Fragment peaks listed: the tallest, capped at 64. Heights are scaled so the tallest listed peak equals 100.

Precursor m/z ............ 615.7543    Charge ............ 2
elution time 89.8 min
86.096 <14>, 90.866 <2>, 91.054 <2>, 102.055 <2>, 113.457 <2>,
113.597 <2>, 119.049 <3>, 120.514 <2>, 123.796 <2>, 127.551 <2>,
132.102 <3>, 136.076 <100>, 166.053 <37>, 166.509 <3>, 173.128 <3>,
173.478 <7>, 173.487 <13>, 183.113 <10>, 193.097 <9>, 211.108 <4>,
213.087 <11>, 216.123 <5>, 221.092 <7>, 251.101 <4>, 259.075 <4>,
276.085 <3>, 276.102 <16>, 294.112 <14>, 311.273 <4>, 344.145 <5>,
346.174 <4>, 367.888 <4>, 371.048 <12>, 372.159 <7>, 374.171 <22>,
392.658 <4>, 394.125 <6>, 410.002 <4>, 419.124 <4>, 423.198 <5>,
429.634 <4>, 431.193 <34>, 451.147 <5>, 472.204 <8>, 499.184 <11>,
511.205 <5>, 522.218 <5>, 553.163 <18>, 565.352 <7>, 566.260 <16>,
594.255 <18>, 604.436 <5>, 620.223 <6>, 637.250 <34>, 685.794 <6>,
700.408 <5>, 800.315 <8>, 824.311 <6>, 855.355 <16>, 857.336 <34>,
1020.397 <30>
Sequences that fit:
1) (pyro)-QVYGYDDLQM(ox) [99%]
Mods: cyclisation to pyroglutamate on the N-terminus and oxidation on M10
Elemental formula: C54H75N11O20S
Monoisotopic mass: 1229.4911 Da
Error: +2.4 ppm
Intensity explained: 72%
Cleavages seen: 8 of 9
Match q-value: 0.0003
From protein: Ubiquitin-associated protein 2-like (UBAP2L, Q14157)
Location: 816-825
Taxon: Homo sapiens
Stretches of unproven order: Q1-V2
Assigned peaks: y1 at 166.053; y2 at 294.112; y4 at 522.218; y5 at 637.250; y6 at 800.315; y7 at 857.336; y8 at 1020.397; b2 at 211.108; b3 at 374.171; b4 at 431.193; b5 at 594.255; b7 at 824.311; y1-CH4SO at 102.055; y2-H2O at 276.102; y5-NH3 at 620.223; b2-H2O at 193.097; a2 at 183.113; a3 at 346.174; a5 at 566.260; internal YG at 221.092; internal DDL at 344.145; internal YDD at 394.125; internal GYDD at 451.147; internal DDLQ at 472.204; internal YGYD at 499.184; immonium L/I at 86.096; immonium Y at 136.076

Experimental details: The sample originates from Homo sapiens. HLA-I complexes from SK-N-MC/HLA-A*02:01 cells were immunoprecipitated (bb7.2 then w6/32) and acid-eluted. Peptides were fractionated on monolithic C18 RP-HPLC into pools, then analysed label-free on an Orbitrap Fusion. Sample details: run type: fraction series; strain: SK-N-MC expressing HLA-A*02:01; material: cells; health: Ewing sarcoma; treatment: untreated; extract: HLA class I peptides (bb7.2 immunoprecipitation); fraction: 1. Protease: none. Mass spectrometer: Orbitrap Fusion.